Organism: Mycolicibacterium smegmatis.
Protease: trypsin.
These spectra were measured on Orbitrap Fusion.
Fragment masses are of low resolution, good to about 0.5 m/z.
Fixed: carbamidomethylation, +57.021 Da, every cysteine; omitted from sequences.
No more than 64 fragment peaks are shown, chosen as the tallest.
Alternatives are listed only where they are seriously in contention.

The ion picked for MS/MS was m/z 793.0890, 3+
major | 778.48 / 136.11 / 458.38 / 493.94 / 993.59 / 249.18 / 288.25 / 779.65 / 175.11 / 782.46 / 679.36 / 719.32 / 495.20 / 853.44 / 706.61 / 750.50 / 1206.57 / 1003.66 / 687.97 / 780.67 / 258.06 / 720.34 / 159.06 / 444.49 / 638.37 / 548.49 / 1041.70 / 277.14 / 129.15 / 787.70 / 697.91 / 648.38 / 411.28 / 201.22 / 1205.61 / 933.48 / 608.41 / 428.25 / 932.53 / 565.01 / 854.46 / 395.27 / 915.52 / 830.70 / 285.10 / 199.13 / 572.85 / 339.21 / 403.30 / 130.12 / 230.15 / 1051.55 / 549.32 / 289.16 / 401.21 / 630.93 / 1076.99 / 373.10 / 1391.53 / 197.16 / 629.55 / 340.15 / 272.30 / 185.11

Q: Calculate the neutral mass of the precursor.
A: A neutral mass of 2376.245 Da follows from (m/z − 1.00728) × 3.

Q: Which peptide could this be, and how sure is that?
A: {"RGAPLLAVHAWSDANVAGYPGVR": 0.99}

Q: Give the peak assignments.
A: a1 129.15, Y immonium 136.11, W immonium 159.06, y1 175.11, b2-NH3 197.16, b3 285.10, y4-NH3 411.28, y4 428.25, b9²⁺ 458.38, b10²⁺ 493.94, b5 495.20, b6 608.41, y6 648.38, b7 679.36, b13²⁺ 687.97, y7 719.32, a8 750.50, b8 778.48, b8 isotope 779.65, b9 915.52, y9 932.53, y12 1205.61, y13 1391.53

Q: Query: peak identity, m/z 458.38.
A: The peak at m/z 458.38 is the ion b9²⁺, which here means the first 9 residues (RGAPLLAVH), charge 2+.

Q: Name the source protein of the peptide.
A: UspA domain protein (MSMEI_3854, I7G3Z3), residues 188 to 210 (shared; other genes: 1).

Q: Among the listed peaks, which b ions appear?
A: b3, b5, b6, b7, b8, b9, b10 and b13.

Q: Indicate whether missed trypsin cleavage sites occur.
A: The enzyme failed to cut after R1, giving a count of 1.